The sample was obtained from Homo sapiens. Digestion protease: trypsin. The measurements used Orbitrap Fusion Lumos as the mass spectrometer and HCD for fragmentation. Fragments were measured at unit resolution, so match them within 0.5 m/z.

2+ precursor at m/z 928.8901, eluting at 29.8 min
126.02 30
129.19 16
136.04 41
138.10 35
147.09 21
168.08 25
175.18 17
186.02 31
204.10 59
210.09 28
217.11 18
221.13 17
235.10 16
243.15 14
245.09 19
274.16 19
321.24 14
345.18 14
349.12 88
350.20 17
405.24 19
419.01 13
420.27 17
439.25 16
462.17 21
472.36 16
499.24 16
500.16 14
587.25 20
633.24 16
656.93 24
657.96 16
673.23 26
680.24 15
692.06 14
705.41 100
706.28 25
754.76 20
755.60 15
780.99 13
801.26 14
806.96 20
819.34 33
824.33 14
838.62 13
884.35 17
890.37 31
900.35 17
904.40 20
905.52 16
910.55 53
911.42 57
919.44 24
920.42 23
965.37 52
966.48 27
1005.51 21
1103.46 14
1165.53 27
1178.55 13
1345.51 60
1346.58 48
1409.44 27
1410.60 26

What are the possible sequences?
YGQVPM(+15.99)C(+57.02)DAGEQC(+57.02)AVR
ID confidence: firm, 99%

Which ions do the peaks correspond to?
705.41: y12++
349.12: b3
819.34: y7
890.37: y8
1409.44: y12
1165.53: y10
1410.60: y12 isotope
656.93: y11++
1005.51: y9
754.76: y13++
274.16: y2
420.27: a4
350.20: b3 isotope
175.18: y1
221.13: b2
633.24: y5
824.33: a7
801.26: y7-H2O
345.18: y3
321.24: a3